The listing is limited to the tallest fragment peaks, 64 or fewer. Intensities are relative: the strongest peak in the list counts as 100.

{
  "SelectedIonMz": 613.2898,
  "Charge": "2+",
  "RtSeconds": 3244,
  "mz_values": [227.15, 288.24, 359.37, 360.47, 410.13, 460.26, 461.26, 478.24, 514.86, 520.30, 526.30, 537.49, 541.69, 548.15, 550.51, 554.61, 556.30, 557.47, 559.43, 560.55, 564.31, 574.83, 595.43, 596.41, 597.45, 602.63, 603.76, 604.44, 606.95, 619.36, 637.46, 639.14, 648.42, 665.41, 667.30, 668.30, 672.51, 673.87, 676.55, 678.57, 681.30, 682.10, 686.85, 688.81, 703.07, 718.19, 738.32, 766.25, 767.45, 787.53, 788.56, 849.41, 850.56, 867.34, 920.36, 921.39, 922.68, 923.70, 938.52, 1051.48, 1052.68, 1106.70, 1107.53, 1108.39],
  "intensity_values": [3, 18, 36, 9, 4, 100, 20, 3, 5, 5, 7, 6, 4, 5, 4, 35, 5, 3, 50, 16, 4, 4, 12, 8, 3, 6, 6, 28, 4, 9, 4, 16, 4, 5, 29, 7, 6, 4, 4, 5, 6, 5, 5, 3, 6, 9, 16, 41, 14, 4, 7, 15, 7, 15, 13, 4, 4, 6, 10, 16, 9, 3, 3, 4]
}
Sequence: SSLGDM(+15.99)FSPIR
Est. probability: 0.50
Explained peaks:
619.36 → y_5
766.25 → y_6
938.52 → y_8
460.26 → b_5
920.36 → b_9-H2O
288.24 → y_2 or b_3
1051.48 → b_10 or y_9
604.44 → parent-H2O++
461.26 → b_5 iso1
921.39 → b_9-H2O iso1

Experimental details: The sample is from Homo sapiens. Enzymatic digestion was performed using trypsin. Precursors were fragmented using CID; instrument: LTQ Orbitrap Velos. Fragment masses are of low resolution, good to about 0.5 m/z.